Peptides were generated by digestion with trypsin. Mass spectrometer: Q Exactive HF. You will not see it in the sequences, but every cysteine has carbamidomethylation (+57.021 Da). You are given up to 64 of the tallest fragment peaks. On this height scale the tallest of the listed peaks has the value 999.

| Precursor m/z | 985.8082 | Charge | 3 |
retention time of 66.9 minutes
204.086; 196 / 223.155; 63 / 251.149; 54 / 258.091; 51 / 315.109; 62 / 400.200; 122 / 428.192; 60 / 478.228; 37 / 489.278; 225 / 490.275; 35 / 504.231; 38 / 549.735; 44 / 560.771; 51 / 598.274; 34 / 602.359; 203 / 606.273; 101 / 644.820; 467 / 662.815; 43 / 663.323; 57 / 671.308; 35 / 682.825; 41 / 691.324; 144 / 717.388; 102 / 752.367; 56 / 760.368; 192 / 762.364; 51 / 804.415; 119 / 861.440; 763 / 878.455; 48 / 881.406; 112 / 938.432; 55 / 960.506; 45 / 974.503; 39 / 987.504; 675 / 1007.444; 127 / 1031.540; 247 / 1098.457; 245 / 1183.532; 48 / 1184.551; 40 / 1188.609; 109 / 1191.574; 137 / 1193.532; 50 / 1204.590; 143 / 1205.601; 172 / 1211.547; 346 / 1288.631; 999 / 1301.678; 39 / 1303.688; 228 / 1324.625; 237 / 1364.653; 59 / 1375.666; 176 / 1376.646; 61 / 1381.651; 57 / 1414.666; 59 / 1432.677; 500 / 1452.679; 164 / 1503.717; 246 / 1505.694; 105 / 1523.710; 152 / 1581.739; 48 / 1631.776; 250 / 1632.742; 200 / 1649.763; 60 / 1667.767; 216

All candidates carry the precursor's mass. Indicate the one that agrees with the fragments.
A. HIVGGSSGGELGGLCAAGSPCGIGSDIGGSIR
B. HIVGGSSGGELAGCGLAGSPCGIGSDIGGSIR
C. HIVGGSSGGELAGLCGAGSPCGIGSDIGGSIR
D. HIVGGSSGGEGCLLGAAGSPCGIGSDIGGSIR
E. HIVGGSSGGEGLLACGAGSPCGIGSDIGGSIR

D - HIVGGSSGGEGCLLGAAGSPCGIGSDIGGSIR.

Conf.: 0.99
Peak identities: {"a2": 223.155, "b2": 251.149, "PC internal": 258.091, "PCG internal": 315.109, "PCGI internal": 428.192, "y5": 489.278, "b12++": 549.735, "y6": 602.359, "b13++": 606.273, "y13++": 644.820, "b14++": 662.815, "b15++": 691.324, "y7": 717.388, "b9": 752.367, "b17++": 762.364, "y8": 804.415, "y9": 861.440, "b10": 881.406, "b11": 938.432, "y11": 1031.540, "b12": 1098.457, "y12": 1191.574, "b13-H2O": 1193.532, "b13": 1211.547, "y13": 1288.631, "b14": 1324.625, "y14": 1375.666, "b15": 1381.651, "y15-H2O": 1414.666, "y15": 1432.677, "b16": 1452.679, "y16": 1503.717, "b17-H2O": 1505.694, "b17": 1523.710, "y18": 1631.776, "b19-H2O": 1649.763, "b19": 1667.767}